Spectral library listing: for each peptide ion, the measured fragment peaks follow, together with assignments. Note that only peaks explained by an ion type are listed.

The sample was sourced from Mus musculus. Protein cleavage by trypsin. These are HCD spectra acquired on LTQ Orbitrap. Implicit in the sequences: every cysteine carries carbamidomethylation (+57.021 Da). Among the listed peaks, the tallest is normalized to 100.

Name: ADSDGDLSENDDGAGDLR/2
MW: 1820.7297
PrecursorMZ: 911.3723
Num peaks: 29
158.091 8 y1-NH3
159.076 6 a2
175.071 6 internal DS-CO
175.119 37 y1
187.071 13 b2
203.067 14 internal DS
226.081 4 internal EN-H2O
244.092 4 internal EN
256.092 6 b3-H2O
260.089 7 internal SDG
271.176 6 y2-NH3
274.104 4 b3
288.082 8 internal DGD
288.203 100 y2
371.119 5 b4-H2O
375.115 15 internal DSDG
389.133 3 b4
428.139 4 b5-H2O
446.152 3 b5
460.253 4 y4
543.170 6 b6-H2O
588.311 48 y6
703.337 14 y7
818.371 6 y8
932.403 12 y9
1061.462 11 y10
1148.477 26 y11
1261.574 8 y12
1262.584 8 y12 isotope
Posterior probability: 99%

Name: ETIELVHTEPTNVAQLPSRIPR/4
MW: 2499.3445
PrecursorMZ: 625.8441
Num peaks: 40
110.071 18 Imm-H
175.119 14 y1
185.092 13 internal PS
187.145 8 internal TI-CO
203.103 10 a2
213.087 15 b2-H2O
215.139 12 internal TI
231.097 6 b2
237.135 14 internal VH
239.114 10 internal HT
243.134 25 internal IE
272.172 10 y2
280.165 9 internal LPS-H2O
298.177 8 internal LPS
326.171 9 b3-H2O
356.217 7 internal IEL
368.156 7 internal HTE
455.215 12 b4-H2O
483.795 8 y8^2
519.315 37 y9^2
568.850 20 y10^2
606.000 22 y16^3
676.393 28 y12^2
708.414 28 y6-NH3
715.917 11 y13-H2O^2
716.411 14 y13-NH3^2
719.728 6 y19^3
724.922 100 y13^2
780.436 10 y14-H2O^2
789.441 34 y14^2
821.502 6 y7-NH3
830.957 10 y15-H2O^2
831.459 12 y15-NH3^2
839.966 75 y15^2
899.492 6 y16-H2O^2
899.989 14 y16-NH3^2
908.497 30 y16^2
949.551 6 y8-NH3
1020.604 10 y9-NH3
1034.512 7 b9-H2O
Posterior probability: 99%

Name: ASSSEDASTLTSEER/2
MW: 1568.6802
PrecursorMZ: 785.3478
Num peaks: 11
159.075 47 b2
175.118 100 y1
304.160 71 y2
621.280 38 y5
734.380 37 y6
835.422 58 y7
922.447 61 y8
923.445 68 y8 isotope
993.480 52 y9
1108.524 72 y10
1237.578 41 y11
Posterior probability: 99%

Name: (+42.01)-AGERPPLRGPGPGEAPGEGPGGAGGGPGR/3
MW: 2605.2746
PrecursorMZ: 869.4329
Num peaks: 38
127.086 15 internal GP-CO
155.080 23 internal GP
175.117 35 y1
187.070 25 internal GE
284.122 12 internal PGE
312.165 26 y3-NH3
329.190 13 y3
341.143 15 internal GPGE
369.186 17 y4-NH3
428.225 21 a4
456.220 56 b4
460.257 19 b8^2
500.257 15 y6
561.765 21 y14^2
571.289 16 y7
628.318 14 y8
685.339 21 y9
707.370 36 b14^2
742.881 17 b15^2
763.414 20 b7
769.728 22 y26^3
782.389 42 y10
839.414 92 y11
884.442 37 b18^2
902.471 15 b8-NH3
912.947 12 b19^2
958.510 18 b9-H2O
959.504 33 b9-NH3
1025.472 29 y13
1067.512 23 y25-NH3^2
1076.038 61 y25^2
1113.568 30 b11-NH3
1122.525 100 y14
1139.553 16 b26^2
1193.566 33 y15
1379.641 14 y17
1396.689 29 b14-NH3
1467.730 28 b15-NH3
Posterior probability: 99%

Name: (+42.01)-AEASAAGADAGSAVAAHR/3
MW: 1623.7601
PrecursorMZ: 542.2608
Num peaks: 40
114.055 13 b1
129.066 7 internal AG
131.081 6 internal AS-CO
141.066 5 internal AS-H2O
143.082 4 internal AA
159.077 16 internal AS
175.119 26 y1
187.071 7 internal AD
200.103 11 internal AAG
212.103 12 internal ASA-H2O
230.114 8 internal ASA
243.098 74 b2
244.093 29 internal GAD
271.141 3 internal AAGA
287.135 9 internal SAAG
312.178 13 y2
314.135 25 b3
315.131 18 internal AGAD
383.157 25 b4-H2O
383.216 18 y3
384.710 6 y8^2
401.168 4 b4
420.228 3 y9^2
437.229 4 y4-NH3
454.191 11 b5-H2O
454.254 44 y4
477.740 6 y10^2
553.321 37 y5
577.288 8 y13^2
624.359 38 y6
711.391 36 y7
750.399 5 y8-H2O
751.388 4 y8-NH3
768.413 100 y8
822.423 4 y9-NH3
839.448 57 y9
954.476 55 y10
1025.514 14 y11
1082.537 28 y12
1153.566 7 y13
Posterior probability: 99%